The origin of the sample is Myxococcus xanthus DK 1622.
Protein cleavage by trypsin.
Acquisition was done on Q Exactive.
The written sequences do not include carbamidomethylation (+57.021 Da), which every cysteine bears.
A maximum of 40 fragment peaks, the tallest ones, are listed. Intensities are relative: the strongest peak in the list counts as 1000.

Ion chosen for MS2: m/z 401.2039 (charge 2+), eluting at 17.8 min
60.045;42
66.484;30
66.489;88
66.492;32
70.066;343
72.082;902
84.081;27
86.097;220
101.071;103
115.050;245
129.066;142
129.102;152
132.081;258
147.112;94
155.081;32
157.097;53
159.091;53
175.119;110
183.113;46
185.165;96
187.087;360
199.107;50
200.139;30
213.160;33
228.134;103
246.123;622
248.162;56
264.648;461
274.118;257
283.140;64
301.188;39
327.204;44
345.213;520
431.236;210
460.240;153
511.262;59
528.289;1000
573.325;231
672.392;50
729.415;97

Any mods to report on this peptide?
Nope.

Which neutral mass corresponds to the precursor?
That works out to 800.393 Da: (m/z − 1.00728) × 2.

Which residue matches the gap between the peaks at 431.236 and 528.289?
Delta = 97.053; match: proline (P) (residue mass 97.053).

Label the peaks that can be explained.
y1+ = 175.12, y4+ = 431.24, y5+ = 528.29, y5++ = 264.65, b2+ = 274.12, y5-NH3+ = 511.26, a1+ = 60.05, a2+ = 246.12, PG internal = 155.08, PGQ internal = 283.14, imm. P = 70.07, imm. Q = 101.07, imm. W = 159.09

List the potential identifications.
1. SWPGQAR	fairly high
Likely also present: AGVIDPTK (2+), giving b2+ = 129.07, y1+ = 147.11, b3+ = 228.13, y2+ = 248.16, y3+ = 345.21, y4+ = 460.24, y5+ = 573.33, y6+ = 672.39, y7+ = 729.42